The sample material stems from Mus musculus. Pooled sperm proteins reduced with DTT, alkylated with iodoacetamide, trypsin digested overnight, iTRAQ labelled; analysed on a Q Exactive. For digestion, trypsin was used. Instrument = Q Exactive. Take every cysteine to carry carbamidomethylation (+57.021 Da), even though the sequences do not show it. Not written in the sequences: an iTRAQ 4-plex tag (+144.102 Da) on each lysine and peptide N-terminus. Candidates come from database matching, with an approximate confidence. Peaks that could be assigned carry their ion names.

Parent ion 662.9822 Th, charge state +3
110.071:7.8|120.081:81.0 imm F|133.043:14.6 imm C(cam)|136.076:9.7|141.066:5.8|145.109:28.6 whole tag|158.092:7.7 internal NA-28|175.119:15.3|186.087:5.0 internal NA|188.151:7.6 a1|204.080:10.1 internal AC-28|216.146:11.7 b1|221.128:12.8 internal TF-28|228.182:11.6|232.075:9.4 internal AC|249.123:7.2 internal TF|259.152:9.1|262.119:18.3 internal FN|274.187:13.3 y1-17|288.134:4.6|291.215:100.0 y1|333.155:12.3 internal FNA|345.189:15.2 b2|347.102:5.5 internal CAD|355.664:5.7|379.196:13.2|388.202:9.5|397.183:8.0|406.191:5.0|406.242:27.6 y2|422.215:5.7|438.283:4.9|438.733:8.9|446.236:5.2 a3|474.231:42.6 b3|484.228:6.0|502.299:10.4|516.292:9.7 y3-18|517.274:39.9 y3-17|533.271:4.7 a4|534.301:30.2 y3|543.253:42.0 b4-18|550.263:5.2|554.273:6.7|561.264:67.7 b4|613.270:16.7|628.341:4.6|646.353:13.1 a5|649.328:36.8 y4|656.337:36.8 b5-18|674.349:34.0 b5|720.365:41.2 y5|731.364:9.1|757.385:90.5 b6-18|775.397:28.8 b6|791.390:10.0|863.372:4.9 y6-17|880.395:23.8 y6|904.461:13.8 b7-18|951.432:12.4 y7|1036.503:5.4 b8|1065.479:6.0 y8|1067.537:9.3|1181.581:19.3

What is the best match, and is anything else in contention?
AEESLTFNACADQDK (very high)

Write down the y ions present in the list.
y1, y2, y3, y4, y5, y6, y7 and y8.